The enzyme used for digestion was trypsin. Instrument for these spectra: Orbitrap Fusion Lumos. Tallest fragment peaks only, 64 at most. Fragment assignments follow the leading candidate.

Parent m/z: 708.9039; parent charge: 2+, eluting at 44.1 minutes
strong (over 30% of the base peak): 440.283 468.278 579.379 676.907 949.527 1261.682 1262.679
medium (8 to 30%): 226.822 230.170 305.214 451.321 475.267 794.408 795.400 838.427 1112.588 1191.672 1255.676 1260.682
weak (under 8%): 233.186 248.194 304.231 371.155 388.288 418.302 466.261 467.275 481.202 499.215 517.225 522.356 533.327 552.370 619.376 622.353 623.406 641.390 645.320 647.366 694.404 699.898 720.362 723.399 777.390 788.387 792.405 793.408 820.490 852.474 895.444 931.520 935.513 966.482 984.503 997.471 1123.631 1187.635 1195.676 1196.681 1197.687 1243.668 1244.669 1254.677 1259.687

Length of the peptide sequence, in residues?
The peptide is 8 residues long.

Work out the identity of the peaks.
| m/z | ion |
|---|---|
| 451.321 | y1 |
| 522.356 | y2 |
| 579.379 | y3 |
| 694.404 | y4 |
| 852.474 | y6 |
| 949.527 | y7 |
| 475.267 | y7 2+ |
| 468.278 | b1 |
| 622.353 | b3 |
| 723.399 | b4 |
| 838.427 | b5 |
| 895.444 | b6 |
| 966.482 | b7 |
| 931.520 | y7-H2O |
| 466.261 | y7-H2O 2+ |
| 440.283 | a1 |
| 699.898 | p-H2O 2+ |
| 371.155 | internal-PGTD |
| 499.215 | internal-PGTDGA |
| 305.214 | whole tag |

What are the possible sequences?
{"[+304.2071]-YPGTDGAK[+304.2071]": 0.99}

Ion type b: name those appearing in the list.
b1, b3, b4, b5, b6 and b7.